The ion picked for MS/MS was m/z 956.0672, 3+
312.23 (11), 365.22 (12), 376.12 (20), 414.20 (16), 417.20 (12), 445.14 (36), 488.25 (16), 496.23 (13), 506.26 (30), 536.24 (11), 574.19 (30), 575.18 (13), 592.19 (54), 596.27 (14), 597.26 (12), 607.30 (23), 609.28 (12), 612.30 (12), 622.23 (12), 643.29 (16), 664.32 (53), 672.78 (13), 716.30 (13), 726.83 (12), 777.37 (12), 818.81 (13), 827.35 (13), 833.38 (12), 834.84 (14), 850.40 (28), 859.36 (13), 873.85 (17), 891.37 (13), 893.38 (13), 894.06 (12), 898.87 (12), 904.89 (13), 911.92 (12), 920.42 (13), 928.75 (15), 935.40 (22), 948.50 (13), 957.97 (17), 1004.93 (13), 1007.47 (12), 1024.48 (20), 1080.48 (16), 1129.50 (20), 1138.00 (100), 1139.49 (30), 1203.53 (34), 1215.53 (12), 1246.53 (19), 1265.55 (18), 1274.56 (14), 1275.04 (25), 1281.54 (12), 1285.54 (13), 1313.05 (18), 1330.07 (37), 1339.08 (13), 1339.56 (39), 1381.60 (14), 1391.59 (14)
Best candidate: [+42.0106]-M[+15.9949]EGSEPVAAHQGEEASC[+71.0371]SSWGTGSTNK
Certainty: 90%
Elemental formula: C115H176N34O48S2
Calculated monoisotopic mass: 2865.1818 Da
Intensity explained: 56%
Protein's organism: Homo sapiens
Neutral mass: 2865.180 Da
Peak annotations: b3 (376.12); y8-NH3 2+ (417.20); b4-H2O (445.14); y5-H2O (488.25); y5 (506.26); b5-H2O (574.19); b5 (592.19); y6 (607.30); y12 2+ (643.29); y7 (664.32); y16-H2O 2+ (827.35); y8-NH3 (833.38); b16 2+ (834.84); y8 (850.40); b8 (859.36); y17-H2O 2+ (891.37); y9-NH3 (920.42); y10 (1024.48); y21-H2O 2+ (1080.48); y22-NH3 2+ (1129.50); y22 2+ (1138.00); y25-H2O 2+ (1265.55); y25 2+ (1274.56); y12 (1285.54); y26-H2O 2+ (1330.07); y26 2+ (1339.08); y13-NH3 (1339.56)

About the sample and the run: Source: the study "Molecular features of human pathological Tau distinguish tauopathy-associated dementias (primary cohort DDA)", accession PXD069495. The sample under study is from Homo sapiens. Experimental condition: material: cerebral cortex; clinical group: chronic traumatic encephalopathy; extract: sarkosyl-insoluble fraction. The peptides result from digestion with trypsin. Recorded on timsTOF Pro.